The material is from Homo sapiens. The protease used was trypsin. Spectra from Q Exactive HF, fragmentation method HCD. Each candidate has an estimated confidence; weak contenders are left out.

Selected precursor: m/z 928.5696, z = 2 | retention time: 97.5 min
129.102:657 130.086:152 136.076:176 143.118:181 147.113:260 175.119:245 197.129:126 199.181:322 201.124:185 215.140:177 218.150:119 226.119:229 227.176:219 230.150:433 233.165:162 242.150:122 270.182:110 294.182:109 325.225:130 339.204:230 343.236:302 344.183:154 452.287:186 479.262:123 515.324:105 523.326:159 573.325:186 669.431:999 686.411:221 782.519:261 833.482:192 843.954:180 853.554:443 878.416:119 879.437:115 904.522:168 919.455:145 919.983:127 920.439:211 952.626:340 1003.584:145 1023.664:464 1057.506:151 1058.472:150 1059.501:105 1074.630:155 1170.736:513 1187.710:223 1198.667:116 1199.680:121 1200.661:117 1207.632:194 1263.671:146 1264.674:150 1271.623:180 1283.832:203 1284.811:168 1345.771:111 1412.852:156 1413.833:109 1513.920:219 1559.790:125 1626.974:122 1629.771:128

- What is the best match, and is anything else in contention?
  TKITELFAVALPQLLAK 0.99

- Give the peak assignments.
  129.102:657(y1-H2O) 130.086:152(y1-NH3) 136.076:176(unassigned) 143.118:181(unassigned) 147.113:260(y1) 175.119:245(unassigned) 197.129:126(IT-H2O internal) 199.181:322(LL-CO internal) 201.124:185(y2-NH3) 215.140:177(IT internal) 218.150:119(y2) 226.119:229(PQ internal) 227.176:219(LL internal) 230.150:433(b2) 233.165:162(unassigned) 242.150:122(QL internal) 270.182:110(unassigned) 294.182:109(unassigned) 325.225:130(b3-H2O) 339.204:230(LPQ internal) 343.236:302(b3) 344.183:154(ITE internal) 452.287:186(LPQL internal) 479.262:123(unassigned) 515.324:105(unassigned) 523.326:159(PQLLA internal) 573.325:186(b5) 669.431:999(y6) 686.411:221(b6) 782.519:261(y7) 833.482:192(b7) 843.954:180(unassigned) 853.554:443(y8) 878.416:119(unassigned) 879.437:115(unassigned) 904.522:168(b8) 919.455:145(unassigned) 919.983:127(unassigned) 920.439:211(unassigned) 952.626:340(y9) 1003.584:145(b9) 1023.664:464(y10) 1057.506:151(unassigned) 1058.472:150(unassigned) 1059.501:105(unassigned) 1074.630:155(b10) 1170.736:513(y11) 1187.710:223(b11) 1198.667:116(unassigned) 1199.680:121(unassigned) 1200.661:117(unassigned) 1207.632:194(unassigned) 1263.671:146(unassigned) 1264.674:150(unassigned) 1271.623:180(unassigned) 1283.832:203(y12) 1284.811:168(unassigned) 1345.771:111(unassigned) 1412.852:156(y13) 1413.833:109(unassigned) 1513.920:219(y14) 1559.790:125(unassigned) 1626.974:122(y15) 1629.771:128(unassigned)

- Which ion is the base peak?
  It is y6 at m/z 669.431: the last 6 residues (PQLLAK), charge 1+.

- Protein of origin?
  Cohesin subunit SA-2 (STAG2, Q8N3U4), residues 561 to 577.

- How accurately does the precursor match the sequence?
  By calculation the m/z is 928.5664, which means an error of +3.4 ppm.

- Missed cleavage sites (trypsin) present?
  Missed after K2; count 1.